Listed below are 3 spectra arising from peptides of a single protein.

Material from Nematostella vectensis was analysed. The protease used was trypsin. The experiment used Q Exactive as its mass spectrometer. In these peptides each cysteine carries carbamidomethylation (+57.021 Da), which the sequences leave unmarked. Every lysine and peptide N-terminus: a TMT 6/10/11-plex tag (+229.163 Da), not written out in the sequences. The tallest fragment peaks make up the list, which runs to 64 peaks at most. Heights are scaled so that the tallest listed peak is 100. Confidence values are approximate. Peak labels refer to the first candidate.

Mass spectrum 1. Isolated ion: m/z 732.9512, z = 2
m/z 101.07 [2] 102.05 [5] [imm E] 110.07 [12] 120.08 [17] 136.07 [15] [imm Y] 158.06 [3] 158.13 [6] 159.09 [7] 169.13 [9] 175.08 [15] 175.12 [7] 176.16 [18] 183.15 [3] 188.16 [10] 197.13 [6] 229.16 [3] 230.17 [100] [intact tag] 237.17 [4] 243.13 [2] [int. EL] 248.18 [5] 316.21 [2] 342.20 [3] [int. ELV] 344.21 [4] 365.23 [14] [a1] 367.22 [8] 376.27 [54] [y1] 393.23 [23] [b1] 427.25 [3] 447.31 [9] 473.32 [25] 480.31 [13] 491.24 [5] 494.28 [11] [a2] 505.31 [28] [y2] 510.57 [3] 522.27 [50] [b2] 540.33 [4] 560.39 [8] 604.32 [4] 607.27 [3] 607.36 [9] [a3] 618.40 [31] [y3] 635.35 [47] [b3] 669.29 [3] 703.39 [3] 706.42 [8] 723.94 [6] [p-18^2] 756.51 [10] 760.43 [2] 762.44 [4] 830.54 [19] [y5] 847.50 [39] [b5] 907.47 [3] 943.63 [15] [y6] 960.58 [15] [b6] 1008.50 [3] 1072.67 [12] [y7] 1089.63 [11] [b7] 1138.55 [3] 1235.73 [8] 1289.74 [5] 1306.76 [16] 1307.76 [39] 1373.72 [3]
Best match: YELVIIEK
Confidence in the match: secure

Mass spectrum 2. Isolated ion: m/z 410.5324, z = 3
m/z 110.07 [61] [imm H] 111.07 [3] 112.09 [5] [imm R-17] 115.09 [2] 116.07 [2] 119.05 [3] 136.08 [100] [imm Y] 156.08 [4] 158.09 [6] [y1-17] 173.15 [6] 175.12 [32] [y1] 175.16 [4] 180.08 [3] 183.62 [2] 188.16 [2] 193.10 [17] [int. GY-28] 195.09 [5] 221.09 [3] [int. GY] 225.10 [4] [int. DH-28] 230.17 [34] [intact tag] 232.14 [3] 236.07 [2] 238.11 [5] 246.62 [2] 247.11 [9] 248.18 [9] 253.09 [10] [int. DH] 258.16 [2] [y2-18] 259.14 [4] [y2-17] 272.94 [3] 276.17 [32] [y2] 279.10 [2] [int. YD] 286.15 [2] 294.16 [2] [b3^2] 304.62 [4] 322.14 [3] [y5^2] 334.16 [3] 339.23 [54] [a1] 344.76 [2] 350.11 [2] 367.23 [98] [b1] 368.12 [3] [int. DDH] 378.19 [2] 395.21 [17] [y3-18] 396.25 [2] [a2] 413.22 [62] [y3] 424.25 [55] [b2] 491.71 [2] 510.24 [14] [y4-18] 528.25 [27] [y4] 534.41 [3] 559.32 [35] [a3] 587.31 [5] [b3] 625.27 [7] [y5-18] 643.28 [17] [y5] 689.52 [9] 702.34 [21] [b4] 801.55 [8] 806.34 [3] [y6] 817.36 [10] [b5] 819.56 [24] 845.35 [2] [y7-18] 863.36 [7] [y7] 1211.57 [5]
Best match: HGYDDHTR
Confidence in the match: secure

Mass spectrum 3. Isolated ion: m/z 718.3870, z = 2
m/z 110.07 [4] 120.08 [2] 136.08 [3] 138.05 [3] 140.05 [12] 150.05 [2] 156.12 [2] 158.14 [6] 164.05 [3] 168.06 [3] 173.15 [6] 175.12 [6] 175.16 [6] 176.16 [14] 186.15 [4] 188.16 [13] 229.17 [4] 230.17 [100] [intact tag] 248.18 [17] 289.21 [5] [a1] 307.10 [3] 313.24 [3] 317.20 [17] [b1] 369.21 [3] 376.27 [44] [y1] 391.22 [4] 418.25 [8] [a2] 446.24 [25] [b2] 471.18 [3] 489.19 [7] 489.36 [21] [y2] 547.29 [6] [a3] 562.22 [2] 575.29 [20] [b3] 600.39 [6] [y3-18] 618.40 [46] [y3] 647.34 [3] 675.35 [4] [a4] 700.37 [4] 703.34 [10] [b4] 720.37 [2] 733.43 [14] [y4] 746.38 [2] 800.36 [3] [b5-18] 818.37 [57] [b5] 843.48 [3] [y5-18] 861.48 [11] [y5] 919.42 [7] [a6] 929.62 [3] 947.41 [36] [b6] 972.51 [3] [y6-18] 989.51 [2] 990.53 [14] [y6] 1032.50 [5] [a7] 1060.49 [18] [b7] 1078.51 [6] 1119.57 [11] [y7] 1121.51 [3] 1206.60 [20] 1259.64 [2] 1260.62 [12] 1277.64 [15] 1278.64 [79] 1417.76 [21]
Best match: SEEQDELK
Confidence in the match: secure

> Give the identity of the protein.
Uncharacterized protein (NEMVEDRAFT_v1g246748, A7SQE6).